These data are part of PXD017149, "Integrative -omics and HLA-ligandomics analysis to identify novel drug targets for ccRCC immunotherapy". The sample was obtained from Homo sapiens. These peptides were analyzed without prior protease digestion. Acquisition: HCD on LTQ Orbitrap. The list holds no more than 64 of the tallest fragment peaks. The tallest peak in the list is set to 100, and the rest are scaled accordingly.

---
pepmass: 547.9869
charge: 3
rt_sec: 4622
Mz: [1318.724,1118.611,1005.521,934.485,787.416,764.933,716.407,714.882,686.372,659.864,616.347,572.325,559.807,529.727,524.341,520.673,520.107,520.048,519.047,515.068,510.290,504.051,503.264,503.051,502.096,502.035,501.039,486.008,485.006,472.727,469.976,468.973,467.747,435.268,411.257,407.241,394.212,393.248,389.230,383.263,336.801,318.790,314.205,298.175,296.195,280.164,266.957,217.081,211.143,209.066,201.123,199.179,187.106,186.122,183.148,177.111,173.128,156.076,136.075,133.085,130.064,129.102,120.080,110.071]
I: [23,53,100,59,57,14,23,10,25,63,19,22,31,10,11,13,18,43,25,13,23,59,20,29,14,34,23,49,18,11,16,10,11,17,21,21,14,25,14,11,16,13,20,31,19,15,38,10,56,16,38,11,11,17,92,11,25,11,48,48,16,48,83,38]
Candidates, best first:
* IPLSIIAFTNHRIF (confidence 0.99)
Modifications: none; Elemental formula: C79H124N20O18; Protein match: Probable G-protein coupled receptor 132 (GPR132, Q9UNW8); Protein positions: 210-223
Ion assignments: 110.071 -> immonium H | 120.080 -> immonium F | 173.128 -> int LS-28 | 183.148 -> a2 | 201.123 -> int LS | 211.143 -> b2 | 280.164 -> int PLS-18 | 296.195 -> int LSI-18 | 298.175 -> int PLS | 314.205 -> int LSI | 383.263 -> a4 | 393.248 -> b4-18 | 394.212 -> y6^2 | 411.257 -> b4 | 435.268 -> y3 | 467.747 -> y7^2 | 503.264 -> y8^2 | 510.290 -> y13^3 | 524.341 -> b5 | 559.807 -> y9^2 | 572.325 -> y4 | 616.347 -> y10^2 | 659.864 -> y11^2 | 686.372 -> y5 | 716.407 -> y12^2 | 764.933 -> y13^2 | 787.416 -> y6 | 934.485 -> y7 | 1005.521 -> y8 | 1118.611 -> y9 | 1318.724 -> y11